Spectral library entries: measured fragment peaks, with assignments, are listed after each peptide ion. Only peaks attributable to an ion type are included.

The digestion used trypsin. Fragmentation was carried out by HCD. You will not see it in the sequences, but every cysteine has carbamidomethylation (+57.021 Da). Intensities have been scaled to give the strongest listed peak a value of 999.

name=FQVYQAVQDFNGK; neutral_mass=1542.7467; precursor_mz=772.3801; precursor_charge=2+
#mass/charge;Int.;Ion
120.081;999;imm(F)
129.103;80;y1-H2O
130.087;38;y1-NH3
136.076;235;imm(Y)
147.113;65;y1
200.139;158;int QV-CO
204.135;71;y2
228.135;74;int QV
244.093;36;int QD
248.139;45;a2
259.109;121;b2-NH3
276.134;903;b2
292.129;93;int YQ
299.171;37;int QAV
301.152;46;y3-NH3
318.178;78;y3
363.166;57;int YQA
375.203;190;b3
391.200;45;int QVY
462.236;64;int VYQA
465.248;99;y4
580.272;116;y5
690.320;38;y6-H2O
691.302;78;y6-NH3
708.330;124;y6
807.399;104;y7
878.442;206;y8
989.471;80;y9-NH3
1006.493;63;y9
1169.556;157;y10
1268.627;110;y11
//
Estimated confidence: 99%

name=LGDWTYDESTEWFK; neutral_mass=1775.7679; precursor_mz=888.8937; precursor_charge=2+
#mass/charge;Int.;Ion
129.102;99;y1-H2O
130.086;97;y1-NH3
136.076;231;imm(Y)
147.113;168;y1
159.092;999;imm(W)
171.113;146;b2
245.077;77;int DE
270.123;79;int WT-H2O
274.120;221;int DW-CO
286.140;493;b3
288.137;100;int WT
294.182;256;y2
302.114;127;int DW
359.134;79;int GDW
444.225;273;a4
460.184;97;int GDWT
472.220;110;b4
480.263;435;y3
555.256;70;b5-H2O
573.270;138;b5
609.307;154;y4
710.351;150;y5
797.381;278;y6
908.422;72;y7-H2O
926.427;265;y7
1023.436;87;y8-H2O
1204.517;783;y9
1305.566;682;y10
//
Estimated confidence: 99%

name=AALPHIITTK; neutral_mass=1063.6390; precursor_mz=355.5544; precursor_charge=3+
#mass/charge;Int.;Ion
74.061;71;y1++
84.082;323;imm(K-NH3)
86.097;999;imm(L/I)
101.108;28;imm(K)
110.072;293;imm(H)
115.087;482;a2
129.103;351;y1-H2O
130.087;237;y1-NH3
143.082;200;b2
147.113;360;y1
157.134;284;int AL-CO
183.149;40;int LP-CO
185.129;54;int AL
199.181;31;int II-CO
207.125;87;int PH-CO
211.145;35;int LP
223.156;121;int HI-CO
227.176;28;int II
230.150;40;y2-H2O
235.119;347;int PH
248.161;127;y2
251.151;150;int HI
347.718;23;y6-H2O++
348.203;129;int LPH
349.208;142;y3
364.235;43;int HII
396.243;26;y7-H2O++
405.248;436;y7++
461.288;60;int LPHI
462.292;171;y4
575.377;212;y5
712.435;120;y6
809.489;107;y7
//
Estimated confidence: 99%